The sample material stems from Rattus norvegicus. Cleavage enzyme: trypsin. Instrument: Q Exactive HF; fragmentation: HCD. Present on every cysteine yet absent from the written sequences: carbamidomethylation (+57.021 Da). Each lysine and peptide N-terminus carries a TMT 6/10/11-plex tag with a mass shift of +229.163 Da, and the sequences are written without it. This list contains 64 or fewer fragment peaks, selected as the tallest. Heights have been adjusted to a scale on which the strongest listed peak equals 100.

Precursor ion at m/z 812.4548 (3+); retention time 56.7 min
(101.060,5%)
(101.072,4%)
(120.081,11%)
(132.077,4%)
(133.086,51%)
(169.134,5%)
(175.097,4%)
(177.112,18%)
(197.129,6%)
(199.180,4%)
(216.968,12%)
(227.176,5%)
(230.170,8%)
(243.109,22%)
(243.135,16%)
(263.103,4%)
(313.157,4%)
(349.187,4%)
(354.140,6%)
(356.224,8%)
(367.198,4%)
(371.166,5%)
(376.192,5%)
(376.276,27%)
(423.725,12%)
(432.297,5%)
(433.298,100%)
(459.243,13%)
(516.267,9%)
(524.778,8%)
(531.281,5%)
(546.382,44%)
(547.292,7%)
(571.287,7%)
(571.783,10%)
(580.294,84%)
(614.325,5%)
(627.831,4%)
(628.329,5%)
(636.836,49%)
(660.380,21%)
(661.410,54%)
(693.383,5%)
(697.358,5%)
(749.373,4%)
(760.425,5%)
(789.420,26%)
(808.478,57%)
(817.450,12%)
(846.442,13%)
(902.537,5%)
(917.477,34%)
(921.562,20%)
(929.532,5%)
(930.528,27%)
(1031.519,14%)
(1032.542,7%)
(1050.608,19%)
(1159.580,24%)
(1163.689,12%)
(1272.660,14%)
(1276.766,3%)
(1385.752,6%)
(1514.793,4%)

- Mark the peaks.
  433.298 (y2), 808.478 (y5), 661.410 (y4), 546.382 (y3), 917.477 (b7), 376.276 (y1), 789.420 (b5), 1159.580 (b9), 243.109 (int(NQ)), 660.380 (b4), 921.562 (y6), 1050.608 (y7), 243.135 (int(EI)), 1031.519 (b8), 1272.660 (b10), 846.442 (b6), 1163.689 (y8), 120.081 (immonium F), 230.170 (tag ion), 547.292 (b3), 1385.752 (b11), 227.176 (int(LL)), 371.166 (int(GANQ)), 1514.793 (b12), 101.072 (immonium Q), 199.180 (int(LL-CO)), 263.103 (int(FD)), 1276.766 (y9)

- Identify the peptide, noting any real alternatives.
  {"TSEIEGANQLLELFDLGK": 0.99}

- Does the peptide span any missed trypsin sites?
  None were missed.

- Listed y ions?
  y1, y2, y3, y4, y5, y6, y7, y8 and y9.

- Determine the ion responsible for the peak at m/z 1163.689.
  The ion at m/z 1163.689 is y8, corresponding to the last 8 residues (LELFDLGK), charge 1+.